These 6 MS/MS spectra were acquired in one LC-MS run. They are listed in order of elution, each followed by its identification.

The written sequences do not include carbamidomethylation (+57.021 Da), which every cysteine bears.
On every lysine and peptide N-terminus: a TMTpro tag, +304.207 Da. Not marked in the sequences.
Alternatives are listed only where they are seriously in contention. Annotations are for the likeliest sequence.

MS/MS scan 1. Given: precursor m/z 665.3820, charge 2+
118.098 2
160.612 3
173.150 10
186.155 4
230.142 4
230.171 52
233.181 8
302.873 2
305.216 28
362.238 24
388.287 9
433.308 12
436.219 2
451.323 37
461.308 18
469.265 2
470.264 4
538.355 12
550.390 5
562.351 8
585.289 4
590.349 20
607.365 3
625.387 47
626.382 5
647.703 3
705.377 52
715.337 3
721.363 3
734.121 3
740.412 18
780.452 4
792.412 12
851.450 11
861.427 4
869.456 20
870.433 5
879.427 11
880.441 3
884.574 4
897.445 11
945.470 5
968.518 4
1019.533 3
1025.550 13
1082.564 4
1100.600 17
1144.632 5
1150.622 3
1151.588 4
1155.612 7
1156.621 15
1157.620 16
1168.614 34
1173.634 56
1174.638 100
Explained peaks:
305.216	intact tag
362.238	b1
433.308	a2
451.323	y1
461.308	b2
538.355	y2
562.351	a3
590.349	b3
625.387	y3
705.377	b4
740.412	y4
792.412	b5
851.450	y5-18
861.427	b6-18
869.456	y5
968.518	y6
Call: GVEDSSK - 0.99

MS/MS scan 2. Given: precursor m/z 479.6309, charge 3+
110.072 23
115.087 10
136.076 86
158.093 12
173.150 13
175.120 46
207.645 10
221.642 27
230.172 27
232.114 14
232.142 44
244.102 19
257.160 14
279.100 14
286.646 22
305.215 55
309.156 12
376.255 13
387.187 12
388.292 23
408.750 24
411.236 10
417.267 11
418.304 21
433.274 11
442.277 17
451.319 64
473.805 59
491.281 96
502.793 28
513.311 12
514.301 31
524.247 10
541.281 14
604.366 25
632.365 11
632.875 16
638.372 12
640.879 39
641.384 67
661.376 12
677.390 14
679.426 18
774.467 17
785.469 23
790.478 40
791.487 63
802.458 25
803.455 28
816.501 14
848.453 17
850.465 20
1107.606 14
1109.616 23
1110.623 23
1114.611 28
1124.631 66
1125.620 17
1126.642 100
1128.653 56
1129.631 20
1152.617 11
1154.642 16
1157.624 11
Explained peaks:
305.215	intact tag
376.255	b1
408.750	y4-17^2+
417.267	y4^2+
451.319	y1
473.805	y5^2+
491.281	b2
604.366	b3
816.501	y4-17
Call: ADIPERK - 0.85

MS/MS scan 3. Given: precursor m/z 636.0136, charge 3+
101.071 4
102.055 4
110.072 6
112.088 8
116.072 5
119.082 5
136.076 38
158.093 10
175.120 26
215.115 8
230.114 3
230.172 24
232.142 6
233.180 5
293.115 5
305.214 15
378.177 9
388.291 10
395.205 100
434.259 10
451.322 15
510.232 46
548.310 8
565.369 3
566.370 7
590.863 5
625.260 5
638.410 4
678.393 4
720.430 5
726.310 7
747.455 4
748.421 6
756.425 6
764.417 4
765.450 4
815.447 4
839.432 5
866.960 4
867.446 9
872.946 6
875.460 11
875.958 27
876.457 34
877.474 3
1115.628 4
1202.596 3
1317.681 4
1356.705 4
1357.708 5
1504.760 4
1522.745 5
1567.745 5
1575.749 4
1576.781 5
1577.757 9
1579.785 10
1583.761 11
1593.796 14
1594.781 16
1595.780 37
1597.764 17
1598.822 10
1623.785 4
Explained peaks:
102.055	imm E
112.088	imm R-17
136.076	imm Y
158.093	y1-17
175.120	y1
215.115	y2-17
232.142	y2
305.214	intact tag
378.177	y3-17
395.205	y3
434.259	b1
510.232	y4
548.310	b2
590.863	b5^2+
625.260	y5
726.310	y6
748.421	b4
756.425	b8^2+
764.417	KTDD internal
Call: ENSLKTDDYGR - 0.99

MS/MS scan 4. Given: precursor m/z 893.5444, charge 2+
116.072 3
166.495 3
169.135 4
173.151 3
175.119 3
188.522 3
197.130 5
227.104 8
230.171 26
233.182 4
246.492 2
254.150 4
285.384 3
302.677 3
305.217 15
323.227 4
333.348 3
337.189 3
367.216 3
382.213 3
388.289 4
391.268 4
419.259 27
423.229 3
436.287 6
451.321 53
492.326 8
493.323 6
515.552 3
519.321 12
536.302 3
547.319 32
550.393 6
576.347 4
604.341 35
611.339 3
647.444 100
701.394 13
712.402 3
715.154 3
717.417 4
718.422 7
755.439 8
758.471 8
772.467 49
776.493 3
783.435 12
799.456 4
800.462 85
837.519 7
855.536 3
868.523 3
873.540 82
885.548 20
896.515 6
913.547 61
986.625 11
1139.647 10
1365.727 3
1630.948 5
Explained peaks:
169.135	PV-28 internal
197.130	PV internal
227.104	PE internal
254.150	GPV internal
305.217	intact tag
382.213	QGPV internal
391.268	a1
419.259	b1
423.229	PEPV internal
451.321	y1
519.321	a2
547.319	b2
550.393	y2
576.347	a3
604.341	b3
647.444	y3
701.394	b4
758.471	y4-18
772.467	a5
776.493	y4
783.435	b5-17
800.462	b5
855.536	y5-18
873.540	y5
885.548	a6
896.515	b6-17
913.547	b6
986.625	y6
1139.647	b8
Call: NQGPVIPEPVK - 0.99

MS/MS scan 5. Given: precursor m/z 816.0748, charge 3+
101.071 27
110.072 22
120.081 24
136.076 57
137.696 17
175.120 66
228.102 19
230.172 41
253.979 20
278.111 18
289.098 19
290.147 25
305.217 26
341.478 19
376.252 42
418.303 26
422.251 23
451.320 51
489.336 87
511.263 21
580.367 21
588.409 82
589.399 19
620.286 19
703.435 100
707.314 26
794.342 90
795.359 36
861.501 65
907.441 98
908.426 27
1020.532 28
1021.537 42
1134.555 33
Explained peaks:
101.071	imm Q
136.076	imm Y
175.120	y1
289.098	CQ internal
290.147	y2
305.217	intact tag
376.252	b1
489.336	b2
588.409	b3
620.286	y5
703.435	b4
707.314	y6
794.342	y7
861.501	b6
907.441	y8
1020.532	y9
1021.537	b7
1134.555	y10
Call: ALVDTGCQYNLISSACVDR - 0.99

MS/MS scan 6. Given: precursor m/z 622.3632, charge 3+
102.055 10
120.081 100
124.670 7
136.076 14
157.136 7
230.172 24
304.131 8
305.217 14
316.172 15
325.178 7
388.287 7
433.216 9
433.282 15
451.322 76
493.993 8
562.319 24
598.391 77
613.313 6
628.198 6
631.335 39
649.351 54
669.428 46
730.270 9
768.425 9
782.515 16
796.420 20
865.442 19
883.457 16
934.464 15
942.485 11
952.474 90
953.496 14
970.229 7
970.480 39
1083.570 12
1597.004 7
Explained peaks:
102.055	imm E
120.081	imm F
305.217	intact tag
451.322	y1
562.319	b2
598.391	y2
631.335	b3-18
649.351	b3
669.428	y3
768.425	a4
782.515	y4
796.420	b4
865.442	b5-18
883.457	b5
942.485	a6
952.474	b6-18
970.480	b6
1083.570	b7
Call: QESFSSILAFK - 0.99

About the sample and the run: The sample comes from Mus musculus. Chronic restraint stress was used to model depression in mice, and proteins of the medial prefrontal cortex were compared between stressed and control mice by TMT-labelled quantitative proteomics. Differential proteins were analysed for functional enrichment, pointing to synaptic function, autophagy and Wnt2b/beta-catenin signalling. Cleavage enzyme: trypsin. Data acquired on Orbitrap Fusion Lumos.